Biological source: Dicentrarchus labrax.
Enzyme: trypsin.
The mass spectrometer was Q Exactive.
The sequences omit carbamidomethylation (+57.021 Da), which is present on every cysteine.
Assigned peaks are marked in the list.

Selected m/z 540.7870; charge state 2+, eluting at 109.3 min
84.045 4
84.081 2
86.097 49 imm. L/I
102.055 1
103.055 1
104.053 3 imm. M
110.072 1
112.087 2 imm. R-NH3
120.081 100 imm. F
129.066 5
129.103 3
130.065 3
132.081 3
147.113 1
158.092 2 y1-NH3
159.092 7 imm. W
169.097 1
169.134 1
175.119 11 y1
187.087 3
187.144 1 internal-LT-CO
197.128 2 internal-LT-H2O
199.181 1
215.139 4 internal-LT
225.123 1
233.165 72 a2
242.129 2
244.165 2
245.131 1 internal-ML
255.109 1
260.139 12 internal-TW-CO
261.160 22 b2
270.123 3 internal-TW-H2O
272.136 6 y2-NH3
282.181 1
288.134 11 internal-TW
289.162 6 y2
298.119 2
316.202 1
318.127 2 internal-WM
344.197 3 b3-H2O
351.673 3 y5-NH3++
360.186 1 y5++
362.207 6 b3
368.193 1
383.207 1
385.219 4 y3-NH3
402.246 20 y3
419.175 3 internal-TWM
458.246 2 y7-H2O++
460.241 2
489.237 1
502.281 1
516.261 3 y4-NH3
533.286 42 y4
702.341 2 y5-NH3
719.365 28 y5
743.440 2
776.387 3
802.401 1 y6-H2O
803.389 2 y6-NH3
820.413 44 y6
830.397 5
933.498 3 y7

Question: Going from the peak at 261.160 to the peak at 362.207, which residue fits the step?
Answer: The spacing comes out at 101.047. That corresponds to threonine (T), residue mass 101.048.

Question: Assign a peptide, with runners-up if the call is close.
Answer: FLTWMLNR
P(correct): 0.99
Alternative assignments: none found

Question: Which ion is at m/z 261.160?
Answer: m/z 261.160, ion b2, the first 2 residues (FL), charge 1+.